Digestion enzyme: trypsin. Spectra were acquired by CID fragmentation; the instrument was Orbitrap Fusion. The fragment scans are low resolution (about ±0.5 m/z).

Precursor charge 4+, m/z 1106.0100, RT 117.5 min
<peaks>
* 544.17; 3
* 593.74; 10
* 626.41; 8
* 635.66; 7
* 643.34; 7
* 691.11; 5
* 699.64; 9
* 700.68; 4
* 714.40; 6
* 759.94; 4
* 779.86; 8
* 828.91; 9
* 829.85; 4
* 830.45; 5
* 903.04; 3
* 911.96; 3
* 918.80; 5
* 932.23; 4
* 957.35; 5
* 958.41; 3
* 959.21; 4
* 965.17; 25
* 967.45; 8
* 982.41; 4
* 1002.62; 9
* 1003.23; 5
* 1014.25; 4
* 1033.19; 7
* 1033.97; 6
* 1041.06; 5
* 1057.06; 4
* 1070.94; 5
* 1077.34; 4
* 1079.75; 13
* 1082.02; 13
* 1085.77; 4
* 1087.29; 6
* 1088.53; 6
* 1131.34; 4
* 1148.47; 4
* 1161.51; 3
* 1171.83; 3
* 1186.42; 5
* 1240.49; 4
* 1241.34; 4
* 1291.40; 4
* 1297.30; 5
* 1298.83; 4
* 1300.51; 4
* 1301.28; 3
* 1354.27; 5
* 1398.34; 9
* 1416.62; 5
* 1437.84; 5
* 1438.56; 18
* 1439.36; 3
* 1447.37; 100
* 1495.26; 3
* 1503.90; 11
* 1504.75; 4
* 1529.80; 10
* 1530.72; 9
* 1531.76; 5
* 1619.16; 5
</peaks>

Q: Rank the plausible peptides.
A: (+229.16)-QADVADQQTTELPAENGETENQS(+79.97)PAS(+79.97)EEEK(+229.16)EAK(+229.16), probability 85%; or (+229.16)-QADVADQQTTELPAENGET(+79.97)ENQS(+79.97)PASEEEK(+229.16)EAK(+229.16), probability 5%
The doubt is over which residue is modified.

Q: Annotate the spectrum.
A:
544.17: b3
593.74: b9²⁺
626.41: b4-NH3
643.34: b4
714.40: b5
828.91: y10²⁺
957.35: b7
958.41: b7 iso1
965.17: y21³⁺
1002.62: y22³⁺
1398.34: y20²⁺
1416.62: b11
1529.80: b12
1530.72: b12 iso1

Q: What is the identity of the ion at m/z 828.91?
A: The peak at m/z 828.91 comes from y10²⁺, that is, the last 10 residues (PASEEEKEAK), charge 2+.

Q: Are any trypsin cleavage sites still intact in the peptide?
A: Uncut after K30; total 1.

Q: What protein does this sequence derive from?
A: Non-histone chromosomal protein HMG-14 (Hmgn1, P18608), residues 62 to 94.